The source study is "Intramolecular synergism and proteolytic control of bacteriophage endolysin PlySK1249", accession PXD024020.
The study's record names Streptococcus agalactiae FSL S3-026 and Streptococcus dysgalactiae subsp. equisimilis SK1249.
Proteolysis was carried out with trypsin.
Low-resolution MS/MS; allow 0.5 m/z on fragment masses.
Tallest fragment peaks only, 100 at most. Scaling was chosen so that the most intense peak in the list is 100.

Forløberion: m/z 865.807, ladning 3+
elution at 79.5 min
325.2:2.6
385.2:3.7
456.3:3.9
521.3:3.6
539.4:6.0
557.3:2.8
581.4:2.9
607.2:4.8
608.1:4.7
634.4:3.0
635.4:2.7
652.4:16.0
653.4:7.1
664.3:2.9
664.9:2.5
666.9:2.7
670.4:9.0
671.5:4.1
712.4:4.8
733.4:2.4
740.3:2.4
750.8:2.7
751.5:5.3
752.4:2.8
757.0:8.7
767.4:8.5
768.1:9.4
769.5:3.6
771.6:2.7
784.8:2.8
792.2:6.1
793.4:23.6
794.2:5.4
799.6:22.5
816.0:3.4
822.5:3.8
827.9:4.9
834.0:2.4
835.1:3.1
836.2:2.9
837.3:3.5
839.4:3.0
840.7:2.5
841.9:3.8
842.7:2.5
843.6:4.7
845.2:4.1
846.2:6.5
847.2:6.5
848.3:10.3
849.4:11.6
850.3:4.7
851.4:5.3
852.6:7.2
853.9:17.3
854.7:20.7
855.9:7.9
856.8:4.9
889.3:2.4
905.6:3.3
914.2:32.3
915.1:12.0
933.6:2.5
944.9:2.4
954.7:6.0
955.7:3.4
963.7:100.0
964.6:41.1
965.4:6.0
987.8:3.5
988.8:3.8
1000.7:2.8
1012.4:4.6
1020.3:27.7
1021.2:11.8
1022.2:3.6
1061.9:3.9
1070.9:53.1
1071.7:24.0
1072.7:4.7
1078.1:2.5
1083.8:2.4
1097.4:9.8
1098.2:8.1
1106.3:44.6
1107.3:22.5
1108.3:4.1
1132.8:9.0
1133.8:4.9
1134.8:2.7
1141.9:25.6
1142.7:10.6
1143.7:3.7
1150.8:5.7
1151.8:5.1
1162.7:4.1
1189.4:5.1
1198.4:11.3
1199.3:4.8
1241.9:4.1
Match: LSLAATIVNEANANSPFGIIIHSDK [0.90]
Modified residues: none; Molecular formula: C115H187N31O37; Monoisotopic mass: 2594.3704 Da; Intensity explained: 41%; Neutral mass: 2594.399 Da
Annotated peaks: {"963.7": "y18++", "1070.9": "y20++", "1106.3": "y21++", "914.2": "y17++", "1020.3": "y19++", "1141.9": "y22++", "652.4": "b7-H2O", "1198.4": "y23++", "1132.8": "y22-H2O++", "670.4": "b7", "757.0": "y14++", "653.4": "b7-H2O M+1", "712.4": "y6", "671.5": "b7 M+1", "456.3": "b5", "385.2": "b4", "769.5": "b8", "557.3": "b6"}